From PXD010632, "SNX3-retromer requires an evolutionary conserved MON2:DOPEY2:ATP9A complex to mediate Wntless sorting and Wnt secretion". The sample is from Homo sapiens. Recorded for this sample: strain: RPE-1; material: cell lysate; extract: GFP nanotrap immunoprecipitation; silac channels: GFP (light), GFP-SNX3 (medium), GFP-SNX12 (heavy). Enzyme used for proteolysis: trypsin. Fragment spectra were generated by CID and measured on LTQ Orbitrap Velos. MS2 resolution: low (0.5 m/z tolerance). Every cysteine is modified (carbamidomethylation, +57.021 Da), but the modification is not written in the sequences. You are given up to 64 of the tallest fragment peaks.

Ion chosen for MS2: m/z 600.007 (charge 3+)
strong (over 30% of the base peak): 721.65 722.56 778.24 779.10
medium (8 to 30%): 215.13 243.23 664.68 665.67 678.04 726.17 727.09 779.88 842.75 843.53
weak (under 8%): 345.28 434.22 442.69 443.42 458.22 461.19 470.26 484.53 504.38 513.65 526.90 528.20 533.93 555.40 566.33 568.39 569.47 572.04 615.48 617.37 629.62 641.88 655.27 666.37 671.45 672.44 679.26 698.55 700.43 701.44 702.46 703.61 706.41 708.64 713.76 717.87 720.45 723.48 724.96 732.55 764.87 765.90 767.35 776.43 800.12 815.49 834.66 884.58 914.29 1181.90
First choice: IEINFPAEYPFK[+4.0251]PPK[+4.0251]
Probability: 99%
Competing matches: -
PTMs: a SILAC label on K12 and a SILAC label on K15 | Molecular formula: C88H120[2H]8N18O22 | Matched intensity: 35% | Backbone bonds with an ion: 7 of 14 | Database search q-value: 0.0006 | Species: Homo sapiens | Order not fixed by the main ion series: I3-N4, P6-E8, P10-K12, P13-K15
Marked peaks:
y3 345.28
y6 721.65
y7 884.58
y10 1181.90
y11++ 664.68
y13++ 778.24
y14++ 842.75
b2 243.23
b4 470.26
b5 617.37
a2 215.13